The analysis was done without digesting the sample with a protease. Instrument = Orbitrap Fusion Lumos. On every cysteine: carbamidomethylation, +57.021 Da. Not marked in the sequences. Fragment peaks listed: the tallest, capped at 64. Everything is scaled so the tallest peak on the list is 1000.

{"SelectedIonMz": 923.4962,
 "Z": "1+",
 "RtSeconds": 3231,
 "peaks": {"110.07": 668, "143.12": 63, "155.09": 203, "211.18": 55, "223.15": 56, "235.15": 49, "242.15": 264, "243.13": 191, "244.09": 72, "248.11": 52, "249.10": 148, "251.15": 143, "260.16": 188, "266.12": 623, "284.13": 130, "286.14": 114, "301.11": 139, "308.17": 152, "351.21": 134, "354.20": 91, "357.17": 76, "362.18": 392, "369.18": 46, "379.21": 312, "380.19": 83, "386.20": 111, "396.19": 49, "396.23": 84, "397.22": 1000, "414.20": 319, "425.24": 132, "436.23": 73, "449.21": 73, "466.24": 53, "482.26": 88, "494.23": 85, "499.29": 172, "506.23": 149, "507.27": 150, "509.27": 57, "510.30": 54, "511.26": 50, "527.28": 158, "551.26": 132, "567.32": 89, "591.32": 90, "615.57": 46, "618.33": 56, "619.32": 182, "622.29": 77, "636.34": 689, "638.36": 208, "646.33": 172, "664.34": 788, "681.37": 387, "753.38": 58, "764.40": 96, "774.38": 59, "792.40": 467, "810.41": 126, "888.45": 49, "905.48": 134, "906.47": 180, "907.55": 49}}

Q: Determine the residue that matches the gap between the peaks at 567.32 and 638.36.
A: A gap of 71.04 fits alanine (A), residue mass 71.04.

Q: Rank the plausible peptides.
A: GLDAGLHQL
ID confidence: 99%

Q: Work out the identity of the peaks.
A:
y3: 397.22
b7: 664.34
a7: 636.34
immonium H: 110.07
int HQ: 266.12
b8: 792.40
b5: 414.20
y3-18: 379.21
y2-18: 242.15
y6: 638.36
y2: 260.16
p-17: 906.47
b7-18: 646.33
a6: 499.29
b6: 527.28
int GLH: 308.17
int LH: 251.15
p-18: 905.48
b3: 286.14
a5: 386.20
a8: 764.40
y5: 567.32
b4: 357.17
int GLHQ: 436.23
int DAG: 244.09
a2: 143.12
b8-18: 774.38
y7: 753.38
b6-18: 509.27
int LH-28: 223.15
y4: 510.30
b5-18: 396.19

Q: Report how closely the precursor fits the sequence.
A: Calc. m/z 923.4945, error +1.8 ppm.

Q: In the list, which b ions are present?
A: b3, b4, b5, b6, b7 and b8.

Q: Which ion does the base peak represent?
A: The ion observed at m/z 397.22 is y3. It represents the last 3 residues (HQL), charge 1+.